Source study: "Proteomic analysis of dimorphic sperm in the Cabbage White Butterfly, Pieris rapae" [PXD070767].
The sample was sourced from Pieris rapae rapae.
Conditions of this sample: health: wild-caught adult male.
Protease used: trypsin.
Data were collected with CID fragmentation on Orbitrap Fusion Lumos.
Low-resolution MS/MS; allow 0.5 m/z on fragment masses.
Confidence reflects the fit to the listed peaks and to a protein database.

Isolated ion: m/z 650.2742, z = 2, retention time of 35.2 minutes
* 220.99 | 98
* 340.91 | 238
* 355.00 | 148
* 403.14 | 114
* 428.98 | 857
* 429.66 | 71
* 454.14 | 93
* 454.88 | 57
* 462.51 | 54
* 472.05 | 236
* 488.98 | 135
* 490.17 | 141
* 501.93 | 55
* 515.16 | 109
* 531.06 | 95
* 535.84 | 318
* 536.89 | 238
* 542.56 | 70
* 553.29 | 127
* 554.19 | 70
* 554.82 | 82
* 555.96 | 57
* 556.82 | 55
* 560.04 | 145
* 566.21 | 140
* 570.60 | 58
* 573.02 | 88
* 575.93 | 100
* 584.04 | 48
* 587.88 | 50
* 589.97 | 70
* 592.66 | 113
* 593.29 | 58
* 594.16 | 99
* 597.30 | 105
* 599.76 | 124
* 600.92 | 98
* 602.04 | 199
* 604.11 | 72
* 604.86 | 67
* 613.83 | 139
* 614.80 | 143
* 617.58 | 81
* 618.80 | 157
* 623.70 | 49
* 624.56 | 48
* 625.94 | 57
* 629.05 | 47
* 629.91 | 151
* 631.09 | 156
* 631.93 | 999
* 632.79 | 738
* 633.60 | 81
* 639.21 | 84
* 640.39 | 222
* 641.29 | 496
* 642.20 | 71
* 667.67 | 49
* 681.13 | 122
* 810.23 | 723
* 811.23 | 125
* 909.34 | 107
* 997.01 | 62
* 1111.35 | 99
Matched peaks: y4 (403.14), y5 (566.21), y6 (681.13), y7 (810.23), y8 (909.34), y10 (1111.35), y11²⁺ (599.76), b5 (490.17), b5-H2O (472.05), precursor-H2O²⁺ (641.29), y7 iso1 (811.23)
Leading candidate: TSDSVEDYNGGR
Chance of being right: 99%
Runners-up: -
Modifications: none
Calculated monoisotopic mass: 1298.5375 Da
Share of listed intensity explained: 24%
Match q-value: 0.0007
Residues whose order the peaks leave open: D3-S4, N9-R12